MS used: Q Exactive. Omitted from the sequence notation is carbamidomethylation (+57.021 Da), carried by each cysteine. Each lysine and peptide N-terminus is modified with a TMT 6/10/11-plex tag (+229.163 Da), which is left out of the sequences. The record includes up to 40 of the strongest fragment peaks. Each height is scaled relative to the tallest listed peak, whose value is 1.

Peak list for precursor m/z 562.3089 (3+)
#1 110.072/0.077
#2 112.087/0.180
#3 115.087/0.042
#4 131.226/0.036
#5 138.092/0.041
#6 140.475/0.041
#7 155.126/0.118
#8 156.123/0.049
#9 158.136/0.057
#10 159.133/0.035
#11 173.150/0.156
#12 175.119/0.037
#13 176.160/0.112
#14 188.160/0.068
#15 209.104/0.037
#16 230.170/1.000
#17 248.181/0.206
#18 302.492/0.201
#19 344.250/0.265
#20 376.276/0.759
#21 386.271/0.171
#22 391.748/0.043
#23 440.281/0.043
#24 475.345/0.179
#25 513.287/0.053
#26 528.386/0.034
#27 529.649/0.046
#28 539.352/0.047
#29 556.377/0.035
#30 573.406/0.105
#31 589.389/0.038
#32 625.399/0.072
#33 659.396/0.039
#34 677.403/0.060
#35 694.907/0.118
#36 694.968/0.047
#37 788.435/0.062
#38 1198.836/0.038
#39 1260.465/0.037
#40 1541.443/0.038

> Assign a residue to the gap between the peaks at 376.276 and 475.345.
Spacing 99.069 -> valine (V), residue mass 99.068.

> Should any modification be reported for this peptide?
Yes, report phosphorylation on S4.

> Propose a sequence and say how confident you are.
RAVS[Phospho]REDSVK
Confidence: probable
Runners-up: RAVSREDS[Phospho]VK - outside chance
Positional isomers that this scan does not fully resolve.

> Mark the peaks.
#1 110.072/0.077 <unassigned>
#2 112.087/0.180 <R-NH3 immonium>
#3 115.087/0.042 <unassigned>
#4 131.226/0.036 <unassigned>
#5 138.092/0.041 <unassigned>
#6 140.475/0.041 <unassigned>
#7 155.126/0.118 <unassigned>
#8 156.123/0.049 <unassigned>
#9 158.136/0.057 <unassigned>
#10 159.133/0.035 <unassigned>
#11 173.150/0.156 <unassigned>
#12 175.119/0.037 <unassigned>
#13 176.160/0.112 <unassigned>
#14 188.160/0.068 <unassigned>
#15 209.104/0.037 <unassigned>
#16 230.170/1.000 <intact tag>
#17 248.181/0.206 <unassigned>
#18 302.492/0.201 <unassigned>
#19 344.250/0.265 <unassigned>
#20 376.276/0.759 <y1>
#21 386.271/0.171 <b1>
#22 391.748/0.043 <unassigned>
#23 440.281/0.043 <b2-NH3>
#24 475.345/0.179 <y2>
#25 513.287/0.053 <b7-H3PO4++>
#26 528.386/0.034 <a3>
#27 529.649/0.046 <precursor-H3PO4+++>
#28 539.352/0.047 <b3-NH3>
#29 556.377/0.035 <b3>
#30 573.406/0.105 <unassigned>
#31 589.389/0.038 <unassigned>
#32 625.399/0.072 <b4-H3PO4>
#33 659.396/0.039 <y4-H2O>
#34 677.403/0.060 <y4>
#35 694.907/0.118 <unassigned>
#36 694.968/0.047 <unassigned>
#37 788.435/0.062 <y5-H2O>
#38 1198.836/0.038 <unassigned>
#39 1260.465/0.037 <unassigned>
#40 1541.443/0.038 <unassigned>

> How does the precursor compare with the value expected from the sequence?
Calculated m/z: 562.3098; error: -1.5 ppm.

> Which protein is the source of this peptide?
Heterogeneous nuclear ribonucleoprotein A3 (HNRNPA3, P51991), residues 109 to 118.

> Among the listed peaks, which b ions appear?
b1 and b3.

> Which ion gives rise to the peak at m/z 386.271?
m/z 386.271 is labelled b1, which refers to the first residue (R), charge 1+.